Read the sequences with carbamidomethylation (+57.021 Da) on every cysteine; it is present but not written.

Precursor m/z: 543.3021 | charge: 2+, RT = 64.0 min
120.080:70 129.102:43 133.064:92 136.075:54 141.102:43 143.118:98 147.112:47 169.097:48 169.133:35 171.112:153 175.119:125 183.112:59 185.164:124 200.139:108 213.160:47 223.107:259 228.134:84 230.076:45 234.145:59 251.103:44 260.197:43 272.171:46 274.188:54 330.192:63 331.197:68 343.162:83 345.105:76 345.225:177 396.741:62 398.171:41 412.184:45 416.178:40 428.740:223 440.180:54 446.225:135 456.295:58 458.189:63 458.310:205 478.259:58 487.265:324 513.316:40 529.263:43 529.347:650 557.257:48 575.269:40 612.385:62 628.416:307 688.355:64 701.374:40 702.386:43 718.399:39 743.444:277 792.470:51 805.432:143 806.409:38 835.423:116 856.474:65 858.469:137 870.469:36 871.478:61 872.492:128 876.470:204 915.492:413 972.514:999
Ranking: {"LGGDDVALAVR": "high, 99%"}
Modified residues: none
Molecular formula: C46H80N14O16
Calculated monoisotopic mass: 1084.5877 Da
Precursor error: +1.8 ppm
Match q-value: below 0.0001
Measured neutral mass: 1084.590 Da
Stretches of unproven order: none
Fragment assignments:
120.080 70 none
129.102 43 none
133.064 92 none
136.075 54 none
141.102 43 none
143.118 98 a2
147.112 47 none
169.097 48 none
169.133 35 none
171.112 153 b2
175.119 125 y1
183.112 59 none
185.164 124 none
200.139 108 a3
213.160 47 none
223.107 259 none
228.134 84 b3
230.076 45 int(GGD)
234.145 59 none
251.103 44 none
260.197 43 none
272.171 46 none
274.188 54 y2
330.192 63 none
331.197 68 none
343.162 83 b4
345.105 76 int(GGDD)
345.225 177 y3
396.741 62 none
398.171 41 none
412.184 45 none
416.178 40 none
428.740 223 none
440.180 54 b5-H2O
446.225 135 none
456.295 58 none
458.189 63 b5
458.310 205 y4
478.259 58 none
487.265 324 none
513.316 40 none
529.263 43 a6
529.347 650 y5
557.257 48 b6
575.269 40 none
612.385 62 none
628.416 307 y6
688.355 64 none
701.374 40 none
702.386 43 none
718.399 39 none
743.444 277 y7
792.470 51 none
805.432 143 none
806.409 38 none
835.423 116 none
856.474 65 none
858.469 137 y8
870.469 36 none
871.478 61 none
872.492 128 none
876.470 204 none
915.492 413 y9
972.514 999 y10

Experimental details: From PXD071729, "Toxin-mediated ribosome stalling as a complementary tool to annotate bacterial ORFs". Derived from Mycobacterium tuberculosis H37Rv. The peptides result from digestion with trypsin. Instrument: Orbitrap Eclipse.